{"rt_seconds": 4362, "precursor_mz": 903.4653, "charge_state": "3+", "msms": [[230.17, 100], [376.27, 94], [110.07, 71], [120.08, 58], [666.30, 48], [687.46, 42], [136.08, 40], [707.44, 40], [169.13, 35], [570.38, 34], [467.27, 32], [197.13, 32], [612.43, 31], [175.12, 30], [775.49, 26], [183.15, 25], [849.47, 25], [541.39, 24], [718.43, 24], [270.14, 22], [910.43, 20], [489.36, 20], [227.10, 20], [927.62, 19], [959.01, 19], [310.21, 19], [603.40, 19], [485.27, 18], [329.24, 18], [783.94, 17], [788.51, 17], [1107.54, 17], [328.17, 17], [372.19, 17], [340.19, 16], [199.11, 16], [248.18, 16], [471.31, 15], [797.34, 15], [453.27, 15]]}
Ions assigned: y(1) 376.27, y(2) 489.36, y(3) 603.40, y(4) 718.43, y(5) 849.47, b(4) 372.19, b(5) 485.27, PVL internal 310.21, F immonium 120.08, tag ion 230.17
Shortlist:
  SNIGIVSQEPVLFDC(+57.02)SIMDNIK(+229.16) (confidence 90%)
Modifications: carbamidomethylation on C15 and a TMT 6/10/11-plex tag on K22
Mass error: -0.9 ppm
Intensity explained: 33%
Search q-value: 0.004
Protein match: Bile salt export pump (Abcb11, Q9QY30)
Residues: 1154-1175
Protein's organism: Mus musculus
Precursor neutral mass: 2707.374 Da
Residues whose order the peaks leave open: S1-G4, V6-I17

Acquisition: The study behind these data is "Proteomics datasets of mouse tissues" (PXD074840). The biological material was derived from Mus musculus. Sample details: strain: C57BL/6N; sex: male and female mixed in TMT set. The proteins had been digested by trypsin. The spectra come from Orbitrap Exploris 240, and fragmentation was by HCD.